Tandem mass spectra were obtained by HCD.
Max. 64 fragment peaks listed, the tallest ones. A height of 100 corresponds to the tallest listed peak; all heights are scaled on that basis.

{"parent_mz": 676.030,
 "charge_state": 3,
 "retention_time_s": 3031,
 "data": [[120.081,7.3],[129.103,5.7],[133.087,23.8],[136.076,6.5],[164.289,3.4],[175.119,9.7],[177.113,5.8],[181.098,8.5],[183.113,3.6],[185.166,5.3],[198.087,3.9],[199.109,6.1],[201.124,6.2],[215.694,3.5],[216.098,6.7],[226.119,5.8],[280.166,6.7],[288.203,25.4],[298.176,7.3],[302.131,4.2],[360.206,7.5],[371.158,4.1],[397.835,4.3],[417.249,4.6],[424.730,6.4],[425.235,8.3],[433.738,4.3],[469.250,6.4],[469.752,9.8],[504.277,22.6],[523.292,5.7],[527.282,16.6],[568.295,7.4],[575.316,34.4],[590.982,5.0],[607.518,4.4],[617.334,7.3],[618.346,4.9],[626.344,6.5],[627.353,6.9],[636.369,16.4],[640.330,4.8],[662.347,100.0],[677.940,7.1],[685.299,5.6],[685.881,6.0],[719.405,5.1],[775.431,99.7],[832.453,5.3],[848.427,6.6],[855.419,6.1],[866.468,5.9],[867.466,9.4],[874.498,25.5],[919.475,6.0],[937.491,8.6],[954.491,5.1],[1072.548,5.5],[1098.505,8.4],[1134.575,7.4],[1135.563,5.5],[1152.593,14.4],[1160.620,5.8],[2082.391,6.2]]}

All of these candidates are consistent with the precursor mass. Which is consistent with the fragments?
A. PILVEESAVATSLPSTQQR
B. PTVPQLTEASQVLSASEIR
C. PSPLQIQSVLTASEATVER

Option: B; peptide: PTVPQLTEASQVLSASEIR.

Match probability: 90%
Peak labels:
662.347 y6
775.431 y7
575.316 y5
874.498 y8
288.203 y2
504.277 y4
636.369 b6
1152.593 b11
175.119 y1
937.491 b9
181.098 b2-H2O
1134.575 b11-H2O
298.176 b3
280.166 b3-H2O
216.098 int(SQ)
201.124 int(TV)
199.109 b2
866.468 b8
1160.620 y11
226.119 int(PQ)
523.292 b5
1072.548 y10-NH3
1135.563 b11-NH3
719.405 b7-H2O
640.330 int(PQLTEA)
417.249 y3
198.087 int(SQ-H2O)
183.113 int(TV-H2O)